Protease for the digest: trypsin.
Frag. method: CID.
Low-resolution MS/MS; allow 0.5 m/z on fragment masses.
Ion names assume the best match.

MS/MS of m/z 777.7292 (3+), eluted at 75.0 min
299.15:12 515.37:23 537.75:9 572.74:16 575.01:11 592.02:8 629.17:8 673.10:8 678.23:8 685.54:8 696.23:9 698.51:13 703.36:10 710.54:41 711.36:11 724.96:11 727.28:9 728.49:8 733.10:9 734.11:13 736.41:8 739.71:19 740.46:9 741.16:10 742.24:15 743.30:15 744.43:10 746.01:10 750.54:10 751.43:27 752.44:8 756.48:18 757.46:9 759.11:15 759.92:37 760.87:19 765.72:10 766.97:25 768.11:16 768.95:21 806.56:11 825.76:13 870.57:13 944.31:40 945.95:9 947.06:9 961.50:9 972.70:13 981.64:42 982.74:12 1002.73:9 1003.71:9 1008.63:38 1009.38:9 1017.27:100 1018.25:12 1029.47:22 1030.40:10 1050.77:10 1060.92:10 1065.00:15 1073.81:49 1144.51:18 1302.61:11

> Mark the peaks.
1017.27 -> y18 2+; 1073.81 -> y19 2+; 981.64 -> y17 2+; 944.31 -> b9-NH3; 515.37 -> y9 2+; 1029.47 -> y9; 1144.51 -> y10; 572.74 -> y10 2+; 299.15 -> b3; 1302.61 -> b12; 1050.77 -> b19 2+; 703.36 -> y6; 1030.40 -> y9 isotope; 961.50 -> b9; 537.75 -> b10 2+; 629.17 -> y11 2+

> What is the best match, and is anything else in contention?
NAIAPLSMYLLDPQTQSQQGR (confidence 0.99)

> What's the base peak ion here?
m/z: 1017.27 | Ion: y18 2+ | Description: the last 18 residues (APLSMYLLDPQTQSQQGR), charge 2+

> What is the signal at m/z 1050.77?
Identity of m/z 1050.77: b19 2+ - the first 19 residues (NAIAPLSMYLLDPQTQSQQ), charge 2+.